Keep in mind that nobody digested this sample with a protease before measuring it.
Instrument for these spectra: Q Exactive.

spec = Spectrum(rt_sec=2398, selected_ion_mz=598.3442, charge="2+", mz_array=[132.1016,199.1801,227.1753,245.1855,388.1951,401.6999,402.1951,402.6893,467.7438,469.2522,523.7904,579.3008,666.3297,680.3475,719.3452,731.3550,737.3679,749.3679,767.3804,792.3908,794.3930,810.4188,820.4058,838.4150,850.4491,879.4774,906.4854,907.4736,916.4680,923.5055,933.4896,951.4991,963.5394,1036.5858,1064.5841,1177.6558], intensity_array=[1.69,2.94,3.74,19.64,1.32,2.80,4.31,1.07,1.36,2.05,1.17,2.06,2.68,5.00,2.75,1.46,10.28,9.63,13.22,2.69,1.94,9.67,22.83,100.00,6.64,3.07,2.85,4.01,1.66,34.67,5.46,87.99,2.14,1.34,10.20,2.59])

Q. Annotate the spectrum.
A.
m/z 132.1016: y1
m/z 227.1753: y2-18
m/z 245.1855: y2
m/z 467.7438: b9-17(2+)
m/z 469.2522: b4
m/z 523.7904: b10-18(2+)
m/z 579.3008: PRNPN internal
m/z 666.3297: PRNPNS internal
m/z 680.3475: b6
m/z 749.3679: b7-18
m/z 767.3804: b7
m/z 810.4188: a8
m/z 820.4058: b8-18
m/z 838.4150: b8
m/z 923.5055: a9
m/z 933.4896: b9-18
m/z 951.4991: b9
m/z 1036.5858: a10
m/z 1064.5841: b10

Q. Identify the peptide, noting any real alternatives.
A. TPRNPNSAILL
Est. probability: 99%